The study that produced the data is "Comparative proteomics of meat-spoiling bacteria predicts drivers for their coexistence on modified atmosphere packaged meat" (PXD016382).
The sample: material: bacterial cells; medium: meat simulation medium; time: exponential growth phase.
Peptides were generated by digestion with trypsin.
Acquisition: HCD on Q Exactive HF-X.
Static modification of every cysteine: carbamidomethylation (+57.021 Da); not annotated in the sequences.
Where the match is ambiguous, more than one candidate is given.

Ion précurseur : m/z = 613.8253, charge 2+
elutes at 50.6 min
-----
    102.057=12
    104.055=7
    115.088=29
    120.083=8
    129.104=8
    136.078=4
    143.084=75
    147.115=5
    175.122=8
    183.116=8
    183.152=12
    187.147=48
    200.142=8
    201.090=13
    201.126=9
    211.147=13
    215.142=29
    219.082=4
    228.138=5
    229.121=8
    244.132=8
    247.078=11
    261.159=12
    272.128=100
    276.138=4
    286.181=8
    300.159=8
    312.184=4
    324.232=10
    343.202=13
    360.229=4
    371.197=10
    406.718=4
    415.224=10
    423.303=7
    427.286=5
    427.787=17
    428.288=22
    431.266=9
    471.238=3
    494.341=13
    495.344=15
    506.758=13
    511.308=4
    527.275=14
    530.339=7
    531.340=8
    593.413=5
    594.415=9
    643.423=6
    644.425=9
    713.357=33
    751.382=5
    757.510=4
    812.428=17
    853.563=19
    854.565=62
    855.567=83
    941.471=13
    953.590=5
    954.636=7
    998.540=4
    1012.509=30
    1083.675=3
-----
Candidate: TLAEVWSQHR
Probability: 0.99
Other possibilities: nothing close
Calculated mass: 1225.6204 Da
Explained intensity: 26%
Bonds covered: 7 of 9
Source protein: Mannose-6-phosphate isomerase (manA, A0AAW8R8Z0)
Position in protein: 59-68
Taxon: Carnobacterium divergens
Precursor neutral mass: 1225.636 Da
Termini: one end was not made by the enzyme
What each peak is: y1 at 175.122, y2 at 312.184, y4 at 527.275, y5 at 713.357, y6 at 812.428, y6^2+ at 406.718, y7 at 941.471, y7^2+ at 471.238, y8 at 1012.509, y8^2+ at 506.758, b2 at 215.142, b3 at 286.181, b4 at 415.224, a2 at 187.147, int. AEV at 300.159, E immonium at 102.057